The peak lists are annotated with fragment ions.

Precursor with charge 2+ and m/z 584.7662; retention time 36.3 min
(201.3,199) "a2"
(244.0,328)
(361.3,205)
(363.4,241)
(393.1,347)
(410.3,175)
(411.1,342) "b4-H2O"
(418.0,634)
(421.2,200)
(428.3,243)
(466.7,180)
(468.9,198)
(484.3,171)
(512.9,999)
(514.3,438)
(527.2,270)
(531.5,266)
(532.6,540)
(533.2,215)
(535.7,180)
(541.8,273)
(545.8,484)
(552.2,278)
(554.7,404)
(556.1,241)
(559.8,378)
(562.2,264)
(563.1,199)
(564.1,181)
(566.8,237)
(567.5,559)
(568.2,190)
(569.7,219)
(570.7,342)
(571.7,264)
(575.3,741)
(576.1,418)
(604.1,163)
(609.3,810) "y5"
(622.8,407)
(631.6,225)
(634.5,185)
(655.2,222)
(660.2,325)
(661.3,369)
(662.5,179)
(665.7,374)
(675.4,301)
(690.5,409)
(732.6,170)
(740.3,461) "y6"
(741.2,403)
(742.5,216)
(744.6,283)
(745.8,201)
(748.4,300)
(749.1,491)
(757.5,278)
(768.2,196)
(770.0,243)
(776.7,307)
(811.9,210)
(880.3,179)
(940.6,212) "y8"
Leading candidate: EVSLMAEM[+15.9949]DK
Est. probability: 80%
Also possible: EVSLM[+15.9949]AEMDK (confidence 10%)
Positional isomers that this scan does not fully resolve.

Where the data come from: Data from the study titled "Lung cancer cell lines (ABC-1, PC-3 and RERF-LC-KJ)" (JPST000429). The biological source of the sample is Homo sapiens. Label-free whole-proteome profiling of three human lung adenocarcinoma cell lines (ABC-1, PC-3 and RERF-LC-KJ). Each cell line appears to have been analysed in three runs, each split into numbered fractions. Recorded for this sample: strain: ABC-1; material: cells; health: lung adenocarcinoma. The protein sample was treated with trypsin for digestion. These are CID spectra acquired on LTQ Orbitrap. The fragment scans are low resolution (about ±0.5 m/z).